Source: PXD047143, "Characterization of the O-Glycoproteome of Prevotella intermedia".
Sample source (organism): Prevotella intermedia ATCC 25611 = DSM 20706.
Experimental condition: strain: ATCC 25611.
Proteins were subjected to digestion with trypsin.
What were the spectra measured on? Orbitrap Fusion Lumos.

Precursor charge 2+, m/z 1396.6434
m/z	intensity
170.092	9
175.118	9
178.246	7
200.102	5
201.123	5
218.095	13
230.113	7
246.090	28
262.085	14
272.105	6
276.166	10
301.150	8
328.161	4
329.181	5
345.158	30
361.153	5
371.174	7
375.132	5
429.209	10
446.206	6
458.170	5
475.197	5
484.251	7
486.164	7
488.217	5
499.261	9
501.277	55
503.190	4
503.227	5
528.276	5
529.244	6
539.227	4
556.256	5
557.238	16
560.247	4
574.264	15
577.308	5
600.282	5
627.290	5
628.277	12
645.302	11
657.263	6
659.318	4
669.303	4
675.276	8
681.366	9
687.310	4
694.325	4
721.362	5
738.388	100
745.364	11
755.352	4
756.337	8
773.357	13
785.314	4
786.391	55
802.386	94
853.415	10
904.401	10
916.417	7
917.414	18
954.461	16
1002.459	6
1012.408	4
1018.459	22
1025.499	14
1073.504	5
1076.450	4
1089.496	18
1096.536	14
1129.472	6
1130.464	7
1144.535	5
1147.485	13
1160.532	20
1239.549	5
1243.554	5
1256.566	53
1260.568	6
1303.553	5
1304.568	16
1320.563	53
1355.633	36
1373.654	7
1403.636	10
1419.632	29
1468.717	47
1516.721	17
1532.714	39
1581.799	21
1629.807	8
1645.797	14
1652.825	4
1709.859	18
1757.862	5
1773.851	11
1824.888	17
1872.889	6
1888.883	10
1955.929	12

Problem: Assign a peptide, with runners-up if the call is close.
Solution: NMVTGAAQMDGAILVC(+57.02)AATDGPM(+15.99)PQTR (confidence 99%)

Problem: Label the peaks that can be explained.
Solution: y1+ at 175.118, internal AQ at 200.102, internal VT at 201.123, a2+ at 218.095, internal QT at 230.113, b2+ at 246.090, y2+ at 276.166, internal TGAA at 301.150, internal GAAQ at 328.161, internal VTGA at 329.181, b3+ at 345.158, internal QMD at 375.132, b4+ at 446.206, y4-NH3+ at 484.251, y4+ at 501.277, b5+ at 503.227, b6-H2O+ at 556.256, b6-NH3+ at 557.238, b6+ at 574.264, b7-H2O+ at 627.290, b7-NH3+ at 628.277, b7+ at 645.302, y6-CH4SO+ at 681.366, y7-CH4SO+ at 738.388, y6+ at 745.364, b8-H2O+ at 755.352, b8-NH3+ at 756.337, b8+ at 773.357, y7+ at 802.386, y8-CH4SO+ at 853.415, b9+ at 904.401, y8+ at 917.414, y9-CH4SO+ at 954.461, y9+ at 1018.459, y10-CH4SO+ at 1025.499, b11+ at 1076.450, y10+ at 1089.496, y11-CH4SO+ at 1096.536, b12-H2O+ at 1129.472, b12-NH3+ at 1130.464, b12+ at 1147.485, y11+ at 1160.532, y12-CH4SO+ at 1256.566, b13+ at 1260.568, y12+ at 1320.563, b14-H2O+ at 1355.633, b14+ at 1373.654, y13+ at 1419.632, y14-CH4SO+ at 1468.717, y14+ at 1532.714, y15-CH4SO+ at 1581.799, y15+ at 1645.797, y17-CH4SO+ at 1709.859, y17+ at 1773.851, y18-CH4SO+ at 1824.888, y18+ at 1888.883, y19-CH4SO+ at 1955.929

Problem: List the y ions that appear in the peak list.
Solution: y1, y2, y4, y6, y7, y8, y9, y10, y11, y12, y13, y14, y15, y17 and y18.